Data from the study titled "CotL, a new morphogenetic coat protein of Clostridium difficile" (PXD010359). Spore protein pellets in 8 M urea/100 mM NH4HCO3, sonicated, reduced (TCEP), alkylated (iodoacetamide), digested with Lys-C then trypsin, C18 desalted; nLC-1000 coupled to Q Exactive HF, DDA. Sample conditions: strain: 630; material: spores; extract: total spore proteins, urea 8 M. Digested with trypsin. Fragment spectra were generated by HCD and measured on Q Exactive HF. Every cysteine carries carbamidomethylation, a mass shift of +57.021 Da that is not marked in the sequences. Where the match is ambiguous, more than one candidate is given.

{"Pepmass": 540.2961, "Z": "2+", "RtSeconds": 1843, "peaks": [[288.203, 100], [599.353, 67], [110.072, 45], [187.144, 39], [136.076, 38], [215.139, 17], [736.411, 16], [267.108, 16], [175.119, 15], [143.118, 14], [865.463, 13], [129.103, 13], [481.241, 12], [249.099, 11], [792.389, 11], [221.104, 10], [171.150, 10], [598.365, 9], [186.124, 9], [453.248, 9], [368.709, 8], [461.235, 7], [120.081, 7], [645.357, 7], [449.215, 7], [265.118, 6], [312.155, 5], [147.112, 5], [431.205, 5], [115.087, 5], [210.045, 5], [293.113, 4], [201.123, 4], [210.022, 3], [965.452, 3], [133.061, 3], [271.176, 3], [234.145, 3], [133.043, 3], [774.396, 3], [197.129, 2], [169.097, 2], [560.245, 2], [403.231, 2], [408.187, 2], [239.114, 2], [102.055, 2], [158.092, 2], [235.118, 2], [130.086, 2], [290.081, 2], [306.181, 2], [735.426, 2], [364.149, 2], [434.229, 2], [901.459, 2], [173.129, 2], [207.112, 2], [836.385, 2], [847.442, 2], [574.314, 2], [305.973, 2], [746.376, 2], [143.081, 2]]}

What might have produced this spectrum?
TLEHPVN[Deamidated]IR - very high, 99%

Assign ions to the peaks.
y1 (175.119), y2 (288.203), y3 (403.231), y5 (599.353), y6 (736.411), y6²⁺ (368.709), b2 (215.139), b4 (481.241), b7 (792.389), y1-NH3 (158.092), y2-NH3 (271.176), y7-H2O (847.442), b2-H2O (197.129), a2 (187.144), a4 (453.248), HP internal (235.118), EH-CO internal (239.114), EH-H2O internal (249.099), EH internal (267.108), PVN[Deamidated] internal (312.155), HPVN[Deamidated] internal (449.215), E immonium (102.055), H immonium (110.072)

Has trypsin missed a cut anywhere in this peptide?
None.